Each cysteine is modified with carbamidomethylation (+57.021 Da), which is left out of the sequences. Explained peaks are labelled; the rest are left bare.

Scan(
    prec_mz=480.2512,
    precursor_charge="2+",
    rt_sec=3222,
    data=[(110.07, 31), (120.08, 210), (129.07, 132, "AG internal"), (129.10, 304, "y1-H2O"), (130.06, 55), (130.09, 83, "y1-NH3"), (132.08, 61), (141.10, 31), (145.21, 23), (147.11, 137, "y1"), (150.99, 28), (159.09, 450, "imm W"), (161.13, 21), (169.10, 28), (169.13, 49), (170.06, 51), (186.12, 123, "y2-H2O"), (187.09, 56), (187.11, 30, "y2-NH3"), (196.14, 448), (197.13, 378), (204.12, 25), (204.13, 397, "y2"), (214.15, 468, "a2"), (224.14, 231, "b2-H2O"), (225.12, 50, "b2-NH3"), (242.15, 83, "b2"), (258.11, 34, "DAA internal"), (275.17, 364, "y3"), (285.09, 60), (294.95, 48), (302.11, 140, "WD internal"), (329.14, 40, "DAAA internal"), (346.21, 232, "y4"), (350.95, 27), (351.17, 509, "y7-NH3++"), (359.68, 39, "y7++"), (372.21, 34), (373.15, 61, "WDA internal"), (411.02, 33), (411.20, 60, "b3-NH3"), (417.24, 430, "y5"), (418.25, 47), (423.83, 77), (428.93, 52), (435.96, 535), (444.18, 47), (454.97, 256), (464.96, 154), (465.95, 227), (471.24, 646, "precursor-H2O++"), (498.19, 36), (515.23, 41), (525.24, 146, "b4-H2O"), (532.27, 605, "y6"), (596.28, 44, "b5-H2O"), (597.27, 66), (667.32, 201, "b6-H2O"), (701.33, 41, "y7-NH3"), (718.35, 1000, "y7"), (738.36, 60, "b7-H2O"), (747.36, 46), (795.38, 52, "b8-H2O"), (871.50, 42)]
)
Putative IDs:
- QIWDAAAGK: 99%
Mods: none
Chemical formula: C43H66N12O13
Intensity explained: 68%
Cleavages seen: 7 of 8
Source protein: Fizzy-related protein homolog (FZR1, Q9UM11)
Position in protein: 254-262
Taxon: Homo sapiens
Measured neutral mass: 958.488 Da
Order taken from the database: Q1-I2

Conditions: Taxon: Homo sapiens. Dissociation method: HCD.